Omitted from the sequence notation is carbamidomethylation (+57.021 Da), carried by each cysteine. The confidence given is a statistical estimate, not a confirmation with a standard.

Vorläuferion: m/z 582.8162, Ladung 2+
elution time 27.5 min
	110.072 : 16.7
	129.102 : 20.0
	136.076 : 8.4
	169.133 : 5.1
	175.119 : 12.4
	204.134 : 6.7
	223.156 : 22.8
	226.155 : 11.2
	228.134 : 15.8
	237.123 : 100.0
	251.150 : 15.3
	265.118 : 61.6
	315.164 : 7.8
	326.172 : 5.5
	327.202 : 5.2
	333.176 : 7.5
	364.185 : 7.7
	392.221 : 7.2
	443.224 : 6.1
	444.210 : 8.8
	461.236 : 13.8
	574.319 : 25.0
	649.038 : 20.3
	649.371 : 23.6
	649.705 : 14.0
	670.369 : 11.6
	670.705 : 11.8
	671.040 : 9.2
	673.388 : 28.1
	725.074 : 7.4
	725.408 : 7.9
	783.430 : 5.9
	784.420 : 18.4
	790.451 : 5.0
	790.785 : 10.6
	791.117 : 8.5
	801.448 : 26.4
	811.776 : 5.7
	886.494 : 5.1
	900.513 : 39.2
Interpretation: TYVQVIQEGK
Probability correct: 99%
Modified residues: none
Formula: C52H85N13O17
Calculated monoisotopic mass: 1163.6186 Da
Mass error: -0.7 ppm
Explained intensity: 65%
Bonds covered: 7 of 9
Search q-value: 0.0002
Protein match: 46 kDa FK506-binding nuclear protein, putative (BN1205_073950, B6KBN3)
Position in protein: 40-49
Observed mass: 1163.618 Da
Order not shown by the fragments: T1-Y2, G9-K10
Fragment ions: 129.102: y1-H2O | 136.076: Y immonium | 204.134: y2 | 228.134: int VQ | 237.123: a2 | 265.118: b2 | 315.164: y3-H2O | 327.202: int VQV | 333.176: y3 | 364.185: b3 | 392.221: y7-H2O++ | 443.224: y4-H2O | 444.210: y4-NH3 | 461.236: y4 | 574.319: y5 | 673.388: y6 | 783.430: y7-H2O | 784.420: y7-NH3 | 801.448: y7 | 900.513: y8

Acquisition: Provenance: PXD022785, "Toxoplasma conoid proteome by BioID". In terms of species, the sample is from Toxoplasma gondii RH. About 2 billion tachyzoites given 150 µM biotin for 24 h, lysed in RIPA, streptavidin magnetic bead enrichment, on-bead trypsin digestion, C18 desalting; nano-UPLC C18 30-min gradient, Q Exactive DDA top-20 HCD, positive mode. Digestion enzyme: trypsin. Spectrometer: Q Exactive.